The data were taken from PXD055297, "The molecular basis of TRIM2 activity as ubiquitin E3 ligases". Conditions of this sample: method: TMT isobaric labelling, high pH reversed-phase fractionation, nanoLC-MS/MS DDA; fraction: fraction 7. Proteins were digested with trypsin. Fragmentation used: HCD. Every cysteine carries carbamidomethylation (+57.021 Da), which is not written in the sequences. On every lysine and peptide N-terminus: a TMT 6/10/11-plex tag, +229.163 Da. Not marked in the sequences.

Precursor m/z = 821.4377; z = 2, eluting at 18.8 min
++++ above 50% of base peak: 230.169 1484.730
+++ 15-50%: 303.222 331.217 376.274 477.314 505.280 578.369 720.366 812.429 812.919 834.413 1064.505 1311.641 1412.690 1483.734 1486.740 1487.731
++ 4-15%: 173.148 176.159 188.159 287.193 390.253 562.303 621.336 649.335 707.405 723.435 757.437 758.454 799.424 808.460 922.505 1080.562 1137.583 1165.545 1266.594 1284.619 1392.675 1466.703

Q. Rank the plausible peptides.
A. TSSGSANTETTK
Estimated confidence: high, 99%
Not ruled out: none in contention

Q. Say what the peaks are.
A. cleaved tag 230.169; parent-H2O++ 812.429; y3 578.369; y1 376.274; parent-NH3++ 812.919; b9 1064.505; b1 331.217; b7 834.413; y11 1311.641; y2 477.314; a1 303.222; b3 505.280; b6 720.366; y9 1137.583; b5 649.335; y5 808.460; y4 707.405; y6 922.505; b4 562.303; b11 1266.594; a5 621.336; b10 1165.545; a2 390.253; y8 1080.562

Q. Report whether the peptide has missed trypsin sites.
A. Count: 0.

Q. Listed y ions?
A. y1, y2, y3, y4, y5, y6, y8, y9 and y11.

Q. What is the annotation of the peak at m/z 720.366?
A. It is b6 at m/z 720.366: the first 6 residues (TSSGSA), charge 1+.